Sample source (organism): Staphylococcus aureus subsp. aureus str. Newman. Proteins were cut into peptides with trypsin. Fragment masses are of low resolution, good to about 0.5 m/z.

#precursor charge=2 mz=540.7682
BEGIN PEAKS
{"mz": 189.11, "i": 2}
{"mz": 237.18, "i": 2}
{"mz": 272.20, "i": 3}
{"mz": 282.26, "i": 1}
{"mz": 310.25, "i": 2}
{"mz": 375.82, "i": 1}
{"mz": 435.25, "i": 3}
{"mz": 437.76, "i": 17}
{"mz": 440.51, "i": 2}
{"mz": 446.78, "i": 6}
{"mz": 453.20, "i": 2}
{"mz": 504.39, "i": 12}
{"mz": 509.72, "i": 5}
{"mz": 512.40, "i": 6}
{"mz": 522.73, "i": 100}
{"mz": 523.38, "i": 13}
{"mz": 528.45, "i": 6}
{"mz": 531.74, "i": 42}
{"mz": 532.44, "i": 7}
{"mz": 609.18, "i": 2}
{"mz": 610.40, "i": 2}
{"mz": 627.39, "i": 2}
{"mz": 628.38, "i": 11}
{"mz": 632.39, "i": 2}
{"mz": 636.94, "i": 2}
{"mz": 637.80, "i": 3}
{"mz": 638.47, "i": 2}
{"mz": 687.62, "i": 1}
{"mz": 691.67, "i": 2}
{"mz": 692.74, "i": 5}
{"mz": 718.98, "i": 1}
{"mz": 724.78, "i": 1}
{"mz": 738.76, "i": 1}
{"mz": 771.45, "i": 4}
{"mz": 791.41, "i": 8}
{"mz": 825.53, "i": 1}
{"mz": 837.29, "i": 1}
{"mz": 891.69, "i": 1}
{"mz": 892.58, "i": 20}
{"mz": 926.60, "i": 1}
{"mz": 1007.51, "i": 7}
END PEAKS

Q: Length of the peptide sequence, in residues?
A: Length: 10 residues.

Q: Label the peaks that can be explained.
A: 628.38 is y6 | 791.41 is y7 +Y | 892.58 is y8 +T | 446.78 is y8++ | 189.11 is b2 +ST | 523.38 is y5-H2O | 437.76 is y8-H2O++ | 272.20 is b3-H2O | 435.25 is b4-H2O | 512.40 is a5 | 531.74 is precursor-H2O++

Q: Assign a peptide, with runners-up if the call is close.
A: STTYSTDVAK(+8.01) [99%]

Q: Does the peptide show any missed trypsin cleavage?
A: No.

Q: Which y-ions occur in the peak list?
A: y6, y7 and y8.

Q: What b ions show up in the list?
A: b2.